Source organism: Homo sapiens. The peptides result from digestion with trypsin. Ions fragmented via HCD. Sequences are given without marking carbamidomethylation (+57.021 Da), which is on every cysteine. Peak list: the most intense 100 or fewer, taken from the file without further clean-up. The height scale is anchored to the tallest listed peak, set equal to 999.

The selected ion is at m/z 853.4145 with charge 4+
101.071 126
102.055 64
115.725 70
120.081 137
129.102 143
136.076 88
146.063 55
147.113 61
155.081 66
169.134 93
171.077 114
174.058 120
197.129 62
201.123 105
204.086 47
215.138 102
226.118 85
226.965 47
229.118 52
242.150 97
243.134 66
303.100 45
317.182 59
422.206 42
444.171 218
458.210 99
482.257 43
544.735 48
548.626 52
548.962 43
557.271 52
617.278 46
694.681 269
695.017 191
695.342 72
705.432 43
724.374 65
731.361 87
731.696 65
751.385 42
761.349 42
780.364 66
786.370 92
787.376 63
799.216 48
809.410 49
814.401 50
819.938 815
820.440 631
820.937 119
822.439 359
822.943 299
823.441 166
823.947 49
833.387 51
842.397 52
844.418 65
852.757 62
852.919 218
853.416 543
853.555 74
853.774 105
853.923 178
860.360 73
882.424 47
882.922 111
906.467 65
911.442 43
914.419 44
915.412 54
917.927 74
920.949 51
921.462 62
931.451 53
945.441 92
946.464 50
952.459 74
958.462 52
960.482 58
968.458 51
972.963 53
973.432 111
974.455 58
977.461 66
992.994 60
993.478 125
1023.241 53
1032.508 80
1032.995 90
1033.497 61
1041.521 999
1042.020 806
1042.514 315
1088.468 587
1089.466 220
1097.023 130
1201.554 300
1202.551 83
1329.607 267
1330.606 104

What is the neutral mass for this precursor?
3409.629 Da; that is (m/z − 1.00728) times 4.

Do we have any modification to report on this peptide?
Yes. What should be reported: acetylation on the N-terminus.

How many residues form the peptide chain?
The peptide has 30 residues.

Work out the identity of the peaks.
y1 = 147.11 | y4 = 482.26 | y8 = 960.48 | y14++ = 819.94 | y18++ = 992.99 | y19++ = 1041.52 | y19+++ = 694.68 | b1 = 174.06 | b2 = 303.10 | b5 = 617.28 | b7 = 860.36 | b8 = 973.43 | b9 = 1088.47 | b9++ = 544.74 | b10 = 1201.55 | b11 = 1329.61 | b25+++ = 931.45 | y1-H2O = 129.10 | y19-H2O++ = 1032.51 | y19-NH3++ = 1033.00 | y20-NH3++ = 1097.02 | a1 = 146.06 | a8 = 945.44 | precursor++++ = 853.42 | internal-PG = 155.08 | internal-ID-CO = 201.12 | internal-QP = 226.12 | internal-ID = 229.12 | internal-LQ = 242.15 | internal-PGSSD = 444.17 | imm(Q) = 101.07 | imm(E) = 102.06 | imm(Y) = 136.08 | y19+++ isotope = 695.02 | y14++ isotope = 820.44 | y14++ 2nd isotope = 820.94 | y19-NH3++ isotope = 1033.50 | y19++ isotope = 1042.02 | y19++ 2nd isotope = 1042.51 | b9 isotope = 1089.47 | b10 isotope = 1202.55 | b11 isotope = 1330.61

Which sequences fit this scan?
[Acetyl]-MESARENIDLQPGSSDPRSQPINLNHYATK
Match probability: 99%

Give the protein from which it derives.
Ninjurin-2 (NINJ2, Q9NZG7), residues 1 to 30.

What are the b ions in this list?
b1, b2, b5, b7, b8, b9, b10, b11 and b25.

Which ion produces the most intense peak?
At m/z 1041.521: y19++, corresponding to the last 19 residues (PGSSDPRSQPINLNHYATK), charge 2+.